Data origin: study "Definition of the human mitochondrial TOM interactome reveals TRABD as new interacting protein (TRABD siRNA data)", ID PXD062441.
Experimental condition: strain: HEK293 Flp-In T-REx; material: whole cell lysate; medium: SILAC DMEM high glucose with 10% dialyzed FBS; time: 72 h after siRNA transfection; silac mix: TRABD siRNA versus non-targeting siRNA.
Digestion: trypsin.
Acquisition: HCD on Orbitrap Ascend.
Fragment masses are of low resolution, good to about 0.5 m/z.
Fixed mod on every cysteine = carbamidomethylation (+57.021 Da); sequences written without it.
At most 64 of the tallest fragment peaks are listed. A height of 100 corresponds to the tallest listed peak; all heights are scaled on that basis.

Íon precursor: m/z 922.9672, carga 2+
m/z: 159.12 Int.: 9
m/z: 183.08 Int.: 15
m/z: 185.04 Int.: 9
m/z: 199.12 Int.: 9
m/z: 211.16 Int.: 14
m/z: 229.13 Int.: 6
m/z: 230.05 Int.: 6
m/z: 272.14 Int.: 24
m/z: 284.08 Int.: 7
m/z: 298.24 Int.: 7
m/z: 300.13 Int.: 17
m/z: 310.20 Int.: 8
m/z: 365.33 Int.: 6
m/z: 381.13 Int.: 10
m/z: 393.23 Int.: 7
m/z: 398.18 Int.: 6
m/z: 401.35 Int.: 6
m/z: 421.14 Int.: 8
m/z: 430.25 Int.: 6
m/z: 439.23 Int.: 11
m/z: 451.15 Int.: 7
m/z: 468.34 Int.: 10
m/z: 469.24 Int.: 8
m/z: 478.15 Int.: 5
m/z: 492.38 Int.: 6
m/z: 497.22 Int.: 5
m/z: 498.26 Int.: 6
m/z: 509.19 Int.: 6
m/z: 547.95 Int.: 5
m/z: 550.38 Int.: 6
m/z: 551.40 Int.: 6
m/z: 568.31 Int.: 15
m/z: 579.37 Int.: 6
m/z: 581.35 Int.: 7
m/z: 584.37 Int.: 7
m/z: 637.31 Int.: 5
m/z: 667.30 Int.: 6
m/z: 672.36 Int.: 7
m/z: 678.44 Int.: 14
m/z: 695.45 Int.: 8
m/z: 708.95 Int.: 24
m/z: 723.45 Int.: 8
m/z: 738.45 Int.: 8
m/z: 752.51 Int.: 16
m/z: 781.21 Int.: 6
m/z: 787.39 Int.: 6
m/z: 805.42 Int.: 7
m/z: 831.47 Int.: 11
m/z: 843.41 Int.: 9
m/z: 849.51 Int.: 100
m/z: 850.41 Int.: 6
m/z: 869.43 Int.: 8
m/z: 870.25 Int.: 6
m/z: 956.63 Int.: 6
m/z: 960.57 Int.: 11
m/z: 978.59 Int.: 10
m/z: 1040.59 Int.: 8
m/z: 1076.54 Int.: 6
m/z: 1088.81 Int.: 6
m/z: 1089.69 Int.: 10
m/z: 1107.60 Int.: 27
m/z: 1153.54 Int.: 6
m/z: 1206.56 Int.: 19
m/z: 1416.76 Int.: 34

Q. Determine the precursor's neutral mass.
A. Computed: 1843.920 Da. Method: (m/z − 1.00728) × 2.

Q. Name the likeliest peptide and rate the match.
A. LWEPLVEEPPADQWK[+8.0142] (confident, 99%)

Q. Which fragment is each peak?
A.
849.51	y(7)+
1416.76	y(12)+
1107.60	y(9)+
272.14	a(2)+
708.95	y(12)++
1206.56	y(10)+
300.13	b(2)+
752.51	y(6)+
960.57	y(8)-H2O+
831.47	y(7)-H2O+
978.59	y(8)+ or b(8)-H2O+
1089.69	y(9)-H2O+
159.12	imm(W)
738.45	b(6)+
584.37	y(4)+
451.15	y(3)-H2O+
850.41	y(7)+ isotope
498.26	a(4)+
401.35	a(3)+
637.31	y(5)-H2O+